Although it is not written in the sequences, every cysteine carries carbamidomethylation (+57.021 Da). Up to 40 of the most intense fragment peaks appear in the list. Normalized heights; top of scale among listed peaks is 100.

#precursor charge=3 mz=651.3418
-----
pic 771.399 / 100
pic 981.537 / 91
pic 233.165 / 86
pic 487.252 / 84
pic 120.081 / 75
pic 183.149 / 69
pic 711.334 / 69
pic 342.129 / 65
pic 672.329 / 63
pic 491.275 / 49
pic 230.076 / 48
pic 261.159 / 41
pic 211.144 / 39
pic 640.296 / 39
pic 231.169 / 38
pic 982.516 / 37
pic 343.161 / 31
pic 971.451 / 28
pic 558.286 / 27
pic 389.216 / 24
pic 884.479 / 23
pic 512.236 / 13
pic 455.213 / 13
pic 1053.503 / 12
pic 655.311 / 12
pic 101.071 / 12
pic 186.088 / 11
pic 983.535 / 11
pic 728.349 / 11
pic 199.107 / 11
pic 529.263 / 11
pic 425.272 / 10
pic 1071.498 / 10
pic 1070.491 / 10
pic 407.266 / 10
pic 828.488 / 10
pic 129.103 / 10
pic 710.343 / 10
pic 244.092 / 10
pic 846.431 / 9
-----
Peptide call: FLPEDIGQAPIVNAPEGGK
Conf.: fairly high
Theoretical neutral mass: 1951.0051 Da
Mass error: -0.8 ppm
From protein: Thyroid hormone receptor beta (THRB, P10828)
Protein's organism: Homo sapiens
Residues the ladder does not order: F1-L2, P3-E4, D5-A9, A14-K19
Ion assignments: imm(Q) = 101.071; imm(F) = 120.081; y1-H2O = 129.103; internal LP-CO = 183.149; internal GQ = 186.088; internal LP = 211.144; a2 = 233.165; internal EGG = 244.092; b2 = 261.159; internal PED = 342.129; internal LPED = 455.213; b4 = 487.252; y10(2+) = 491.275; internal PEDIG = 512.236; y6 = 558.286; internal PEDIGQ = 640.296; y7-NH3 = 655.311; y7 = 672.329; y8 = 771.399; y17(2+) = 846.431; y9 = 884.479; y10 = 981.537

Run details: Sample species: Homo sapiens. Sample conditions: method: Q Exactive, LC-MS/MS. Peptides were produced with trypsin as the protease. Fragmentation: HCD.